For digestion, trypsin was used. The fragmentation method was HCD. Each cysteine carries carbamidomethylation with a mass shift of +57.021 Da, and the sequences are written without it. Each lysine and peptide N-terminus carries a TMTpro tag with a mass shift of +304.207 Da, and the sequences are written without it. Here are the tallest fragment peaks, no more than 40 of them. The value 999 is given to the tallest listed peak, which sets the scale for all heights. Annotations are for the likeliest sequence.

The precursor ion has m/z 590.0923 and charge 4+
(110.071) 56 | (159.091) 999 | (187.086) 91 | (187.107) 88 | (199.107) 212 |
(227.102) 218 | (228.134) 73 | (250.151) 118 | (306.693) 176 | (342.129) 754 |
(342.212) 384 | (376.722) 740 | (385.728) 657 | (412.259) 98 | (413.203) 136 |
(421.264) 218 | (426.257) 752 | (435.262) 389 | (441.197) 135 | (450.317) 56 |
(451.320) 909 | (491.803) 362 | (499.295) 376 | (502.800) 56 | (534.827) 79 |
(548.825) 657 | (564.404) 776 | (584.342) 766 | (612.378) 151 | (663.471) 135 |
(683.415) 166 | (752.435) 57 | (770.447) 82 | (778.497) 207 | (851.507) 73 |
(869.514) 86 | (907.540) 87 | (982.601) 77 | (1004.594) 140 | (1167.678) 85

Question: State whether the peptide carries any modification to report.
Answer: No reportable modification.

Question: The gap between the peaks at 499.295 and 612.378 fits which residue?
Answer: The difference is 113.083, which corresponds to leucine or isoleucine (L/I), residue mass 113.084.

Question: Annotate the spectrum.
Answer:
451.320 → y1 +K
564.404 → y2 +I
663.471 → y3 +V
778.497 → y4 +D
907.540 → y5 +E
1004.594 → y6 +P
502.800 → y6++
499.295 → b2 +GH
250.151 → b2++
612.378 → b3 +I
306.693 → b3++
683.415 → b4 +A
342.212 → b4++
770.447 → b5 +S
385.728 → b5++
869.514 → b6 +V
435.262 → b6++
982.601 → b7 +L
491.803 → b7++
548.825 → b8++ +N
1167.678 → b9 +A
584.342 → b9++
752.435 → b5-H2O
376.722 → b5-H2O++
851.507 → b6-H2O
426.257 → b6-H2O++
187.107 → internal SV
199.107 → internal PE-CO
227.102 → internal PE
228.134 → internal LN
342.129 → internal PED
441.197 → internal PEDV
110.071 → immonium H
159.091 → immonium W

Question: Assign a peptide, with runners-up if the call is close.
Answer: GHIASVLNAWPEDVIK [confident]

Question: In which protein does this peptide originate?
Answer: NADP-dependent malic enzyme (ME1, P48163), residues 131 to 146.